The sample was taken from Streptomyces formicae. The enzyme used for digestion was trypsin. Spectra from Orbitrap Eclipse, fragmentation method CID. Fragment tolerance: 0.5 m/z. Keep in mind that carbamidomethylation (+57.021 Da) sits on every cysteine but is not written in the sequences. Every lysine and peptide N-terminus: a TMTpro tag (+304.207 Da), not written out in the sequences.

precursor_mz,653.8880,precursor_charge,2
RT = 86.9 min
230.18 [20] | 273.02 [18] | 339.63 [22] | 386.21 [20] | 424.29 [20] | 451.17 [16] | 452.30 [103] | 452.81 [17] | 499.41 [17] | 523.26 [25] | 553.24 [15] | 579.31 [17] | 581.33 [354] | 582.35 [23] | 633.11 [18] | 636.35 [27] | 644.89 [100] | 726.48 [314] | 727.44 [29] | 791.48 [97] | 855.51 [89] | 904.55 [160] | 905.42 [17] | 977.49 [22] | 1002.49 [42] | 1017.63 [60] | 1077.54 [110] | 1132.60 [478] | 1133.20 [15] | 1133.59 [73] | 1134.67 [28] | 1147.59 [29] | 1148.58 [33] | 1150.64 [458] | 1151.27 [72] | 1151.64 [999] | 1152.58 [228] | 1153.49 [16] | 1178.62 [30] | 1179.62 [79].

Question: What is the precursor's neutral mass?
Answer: Applying (m/z − 1.00728) × 2 yields 1305.761 Da.

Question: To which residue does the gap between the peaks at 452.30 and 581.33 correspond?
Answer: They sit 129.03 apart, and that matches glutamate (E) (residue mass 129.04).

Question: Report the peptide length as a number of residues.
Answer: 8 residues in total.

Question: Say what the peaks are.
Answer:
* 726.48 = y6
* 855.51 = y7 +E
* 452.30 = b1 +F
* 581.33 = b2 +E
* 791.48 = b4 +PL
* 904.55 = b5 +L
* 1017.63 = b6 +L
* 1132.60 = b7 +D
* 386.21 = y3-NH3
* 424.29 = a1
* 644.89 = parent-H2O^2
* 582.35 = b2 M+1
* 727.44 = y6 M+1
* 905.42 = b5 M+1

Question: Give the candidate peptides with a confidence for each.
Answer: FEPLLLDR
Probability: 99%

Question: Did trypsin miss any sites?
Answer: Missed sites: 0.